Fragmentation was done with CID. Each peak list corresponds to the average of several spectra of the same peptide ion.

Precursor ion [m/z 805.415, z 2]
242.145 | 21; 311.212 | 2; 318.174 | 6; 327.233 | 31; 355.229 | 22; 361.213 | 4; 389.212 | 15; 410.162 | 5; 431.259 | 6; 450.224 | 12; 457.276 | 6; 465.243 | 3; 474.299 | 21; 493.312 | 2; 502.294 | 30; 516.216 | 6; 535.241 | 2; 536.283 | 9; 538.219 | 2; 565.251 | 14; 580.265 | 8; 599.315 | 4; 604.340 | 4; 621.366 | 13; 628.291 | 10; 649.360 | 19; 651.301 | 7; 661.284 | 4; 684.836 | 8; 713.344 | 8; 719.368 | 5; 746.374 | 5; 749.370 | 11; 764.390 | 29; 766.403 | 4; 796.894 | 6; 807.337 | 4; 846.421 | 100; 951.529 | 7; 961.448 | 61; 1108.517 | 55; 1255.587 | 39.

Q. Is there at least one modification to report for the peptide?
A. Nope.

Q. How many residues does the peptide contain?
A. It has 15 residues.

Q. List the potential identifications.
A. {"LAGIFFDPALDTSSR": "99%"}

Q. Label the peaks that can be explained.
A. 450.22 (y(4)), 565.25 (y(5)), 749.37 (y(7)), 846.42 (y(8)), 961.45 (y(9)), 1108.52 (y(10)), 1255.59 (y(11)), 628.29 (y(11)(2+)), 684.84 (y(12)(2+)), 713.34 (y(13)(2+)), 242.15 (b(3)), 355.23 (b(4)), 502.29 (b(5)), 649.36 (b(6)), 764.39 (b(7)), 746.37 (b(7)-H2O), 327.23 (a(4)), 474.30 (a(5)), 621.37 (a(6)), 796.89 (precursor-NH3(2+)), 318.17 (int. GIF), 389.21 (int. AGIF), 410.16 (int. FFD), 465.24 (int. GIFF)

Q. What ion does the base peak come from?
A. For m/z 846.421, the assignment is y(8): the last 8 residues (PALDTSSR), charge 1+.

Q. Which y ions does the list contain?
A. y4, y5, y7, y8, y9, y10, y11, y12 and y13.

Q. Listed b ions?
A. b3, b4, b5, b6 and b7.